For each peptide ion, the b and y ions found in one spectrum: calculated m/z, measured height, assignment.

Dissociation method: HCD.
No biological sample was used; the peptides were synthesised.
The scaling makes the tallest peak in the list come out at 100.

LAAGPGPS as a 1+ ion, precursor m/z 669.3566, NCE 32
185.128 : 4 [b2]
203.103 : 47 [y2]
260.124 : 17 [y3]
313.187 : 3 [b4]
357.177 : 100 [y4]
410.240 : 2 [b5]
414.198 : 51 [y5]
467.261 : 5 [b6]
485.235 : 19 [y6]
556.273 : 4 [y7]

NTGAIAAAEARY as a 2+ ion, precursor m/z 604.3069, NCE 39
182.081 : 11 [y1]
216.098 : 100 [b2]
273.119 : 43 [b3]
338.182 : 6 [y2]
344.156 : 34 [b4]
409.219 : 48 [y3]
457.241 : 2 [b5]
538.262 : 9 [y4]
609.299 : 19 [y5]
680.336 : 37 [y6]
751.373 : 73 [y7]
864.457 : 34 [y8]
935.495 : 12 [y9]
992.516 : 34 [y10]

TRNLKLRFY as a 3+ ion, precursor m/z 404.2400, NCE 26
182.081 : 6 [y1]
258.156 : 3 [b2]
299.671 : 2 [y4^2]
307.193 : 4 [b5^2]
329.150 : 4 [y2]
372.199 : 26 [b3]
420.261 : 6 [y6^2]
441.785 : 6 [b7^2]
477.282 : 2 [y7^2]
485.283 : 44 [b4]
515.319 : 3 [b8^2]
555.333 : 2 [y8^2]
598.335 : 100 [y4]
613.378 : 8 [b5]
726.430 : 13 [y5]

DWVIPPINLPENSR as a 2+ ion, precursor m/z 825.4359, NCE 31
302.114 : 74 [b2]
376.194 : 2 [y3]
401.182 : 54 [b3]
514.266 : 3 [b4]
520.280 : 6 [y9^2]
568.807 : 100 [y10^2]
602.289 : 9 [y5]
715.373 : 4 [y6]
829.416 : 5 [y7]
942.500 : 2 [y8]
1039.553 : 10 [y9]
1136.606 : 99 [y10]
1249.690 : 6 [y11]
1348.758 : 1 [y12]

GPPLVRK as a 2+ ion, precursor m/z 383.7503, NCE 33
147.113 : 2 [y1]
155.081 : 17 [b2]
252.134 : 2 [b3]
303.214 : 2 [y2]
306.713 : 4 [y5^2]
355.240 : 4 [y6^2]
402.282 : 5 [y3]
515.366 : 9 [y4]
612.419 : 100 [y5]

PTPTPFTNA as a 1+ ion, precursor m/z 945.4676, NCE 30
199.108 : 20 [b2]
204.098 : 2 [y2]
296.160 : 3 [b3]
305.146 : 14 [y3]
397.208 : 11 [b4]
452.214 : 3 [y4]
494.261 : 2 [b5]
549.267 : 100 [y5]
641.329 : 3 [b6]
650.314 : 6 [y6]
742.377 : 3 [b7]
747.367 : 37 [y7]
848.415 : 6 [y8]
856.420 : 2 [b8]

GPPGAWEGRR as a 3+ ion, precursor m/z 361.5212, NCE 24
155.081 : 7 [b2]
175.119 : 2 [y1]
387.704 : 1 [y6^2]
416.215 : 7 [y7^2]
464.741 : 100 [y8^2]

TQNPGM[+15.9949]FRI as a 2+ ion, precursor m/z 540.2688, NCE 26
230.114 : 100 [b2]
288.203 : 2 [y2]
344.156 : 27 [b3]
368.694 : 10 [y6^2]
425.716 : 15 [y7^2]
435.271 : 4 [y3]
474.721 : 2 [b8^2]
489.745 : 4 [y8^2]
582.307 : 2 [y4]
639.328 : 6 [y5]
736.381 : 97 [y6]
850.424 : 94 [y7]

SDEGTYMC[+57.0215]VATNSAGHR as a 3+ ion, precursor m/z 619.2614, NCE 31
175.119 : 19 [y1]
203.066 : 82 [b2]
220.622 : 1 [y4^2]
264.138 : 2 [y5^2]
312.178 : 6 [y2]
321.159 : 2 [y6^2]
332.109 : 12 [b3]
369.199 : 29 [y3]
371.683 : 5 [y7^2]
389.130 : 3 [b4]
407.202 : 6 [y8^2]
440.236 : 21 [y4]
456.736 : 4 [y9^2]
490.178 : 4 [b5]
527.268 : 29 [y5]
536.751 : 21 [y10^2]
602.271 : 22 [y11^2]
641.311 : 33 [y6]
653.241 : 4 [b6]
683.803 : 12 [y12^2]
734.327 : 6 [y13^2]
742.359 : 62 [y7]
762.838 : 14 [y14^2]
784.282 : 3 [b7]
813.396 : 100 [y8]
827.359 : 7 [y15^2]
841.333 : 2 [b16^2]
884.872 : 1 [y16^2]
912.465 : 41 [y9]
944.312 : 2 [b8]
1072.495 : 37 [y10]
1203.536 : 15 [y11]
1366.599 : 2 [y12]

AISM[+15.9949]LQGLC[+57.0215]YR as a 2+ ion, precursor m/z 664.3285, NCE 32
175.119 : 12 [y1]
185.128 : 23 [b2]
272.160 : 11 [b3]
338.182 : 12 [y2]
419.196 : 13 [b4]
455.234 : 2 [y7^2]
498.213 : 29 [y3]
528.752 : 2 [y8^2]
532.280 : 5 [b5]
572.268 : 3 [y9^2]
611.297 : 12 [y4]
668.318 : 100 [y5]
717.360 : 1 [b7]
796.377 : 83 [y6]
909.461 : 70 [y7]
1056.496 : 6 [y8]
1143.529 : 25 [y9]